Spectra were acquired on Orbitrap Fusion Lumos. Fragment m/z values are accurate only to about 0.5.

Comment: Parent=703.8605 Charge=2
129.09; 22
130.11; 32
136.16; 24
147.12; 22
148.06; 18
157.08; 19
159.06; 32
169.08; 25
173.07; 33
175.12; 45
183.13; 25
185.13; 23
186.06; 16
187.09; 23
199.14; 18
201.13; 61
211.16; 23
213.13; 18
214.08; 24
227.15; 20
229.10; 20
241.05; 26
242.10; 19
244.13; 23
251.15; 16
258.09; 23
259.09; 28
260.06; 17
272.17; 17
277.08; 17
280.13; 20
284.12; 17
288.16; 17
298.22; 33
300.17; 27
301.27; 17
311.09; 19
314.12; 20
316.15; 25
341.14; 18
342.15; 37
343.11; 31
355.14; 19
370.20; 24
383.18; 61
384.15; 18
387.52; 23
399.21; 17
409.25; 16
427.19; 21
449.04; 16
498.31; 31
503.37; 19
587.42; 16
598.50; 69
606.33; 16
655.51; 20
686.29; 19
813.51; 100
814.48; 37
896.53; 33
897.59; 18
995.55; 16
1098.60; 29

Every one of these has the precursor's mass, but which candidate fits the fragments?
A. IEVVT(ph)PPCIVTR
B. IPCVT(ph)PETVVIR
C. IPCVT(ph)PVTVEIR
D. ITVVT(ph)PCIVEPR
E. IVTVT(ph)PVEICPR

B, peptide IPCVT(ph)PETVVIR.

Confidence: very strong, 99%
Annotated peaks:
mz,ion
175.12,y1
288.16,y2
387.52,y3
587.42,y5
813.51,y7
211.16,b2
314.12,b3
157.08,y1-H2O
370.20,y3-NH3
896.53,y8-H3PO4
995.55,y9-H3PO4
1098.60,y10-H3PO4
183.13,a2
814.48,y7 isotope
897.59,y8-H3PO4 isotope